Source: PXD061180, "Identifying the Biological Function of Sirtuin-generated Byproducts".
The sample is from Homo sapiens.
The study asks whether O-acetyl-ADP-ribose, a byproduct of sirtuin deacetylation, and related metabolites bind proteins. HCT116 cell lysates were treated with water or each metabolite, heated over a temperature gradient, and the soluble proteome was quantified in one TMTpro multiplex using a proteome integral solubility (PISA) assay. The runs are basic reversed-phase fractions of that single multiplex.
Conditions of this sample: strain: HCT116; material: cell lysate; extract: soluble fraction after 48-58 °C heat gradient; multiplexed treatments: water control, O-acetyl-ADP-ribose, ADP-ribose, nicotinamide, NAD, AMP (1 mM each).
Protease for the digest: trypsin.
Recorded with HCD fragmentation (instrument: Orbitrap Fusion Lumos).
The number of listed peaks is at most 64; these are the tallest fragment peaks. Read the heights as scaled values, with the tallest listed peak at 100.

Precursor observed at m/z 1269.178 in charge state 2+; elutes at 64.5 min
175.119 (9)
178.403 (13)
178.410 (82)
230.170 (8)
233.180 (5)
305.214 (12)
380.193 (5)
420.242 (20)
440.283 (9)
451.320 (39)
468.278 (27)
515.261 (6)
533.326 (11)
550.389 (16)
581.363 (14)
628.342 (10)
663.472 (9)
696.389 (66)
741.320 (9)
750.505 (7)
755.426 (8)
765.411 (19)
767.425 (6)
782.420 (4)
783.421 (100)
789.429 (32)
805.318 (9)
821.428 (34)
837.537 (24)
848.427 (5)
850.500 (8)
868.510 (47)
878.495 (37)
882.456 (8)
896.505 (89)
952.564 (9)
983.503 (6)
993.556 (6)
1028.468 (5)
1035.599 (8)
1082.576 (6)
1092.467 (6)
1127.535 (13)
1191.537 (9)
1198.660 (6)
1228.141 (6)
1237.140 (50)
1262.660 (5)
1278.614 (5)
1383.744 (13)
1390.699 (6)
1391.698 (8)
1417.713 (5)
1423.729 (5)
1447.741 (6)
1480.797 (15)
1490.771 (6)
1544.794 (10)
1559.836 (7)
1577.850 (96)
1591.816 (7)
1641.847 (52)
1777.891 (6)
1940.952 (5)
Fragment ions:
* 305.214 = intact tag
* 380.193 = internal-PPGQ
* 440.283 = a1
* 451.320 = y1
* 468.278 = b1
* 550.389 = y2
* 581.363 = b2
* 663.472 = y3
* 696.389 = b3
* 750.505 = y4
* 755.426 = a4
* 765.411 = b4-H2O
* 783.421 = b4
* 789.429 = y12-CH4SO 2+
* 821.428 = y12 2+
* 837.537 = y5
* 868.510 = a5
* 878.495 = b5-H2O
* 896.505 = b5
* 952.564 = y6
* 993.556 = b6
* 1035.599 = y7-CH4SO
* 1082.576 = y7-NH3
* 1198.660 = y8-CH4SO
* 1262.660 = y8
* 1383.744 = y10-CH4SO
* 1447.741 = y10
* 1480.797 = y11-CH4SO
* 1544.794 = y11
* 1577.850 = y12-CH4SO
* 1641.847 = y12
Likeliest peptide: (tmtpro)-YLDSIPPGQYM(ox)DSSLVK(tmtpro)
Est. probability: 0.99
Modified residues: a TMTpro tag on the N-terminus, oxidation on M11 and a TMTpro tag on K17 | Cleavages seen: 14 of 16 | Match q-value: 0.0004 | Observed mass: 2536.341 Da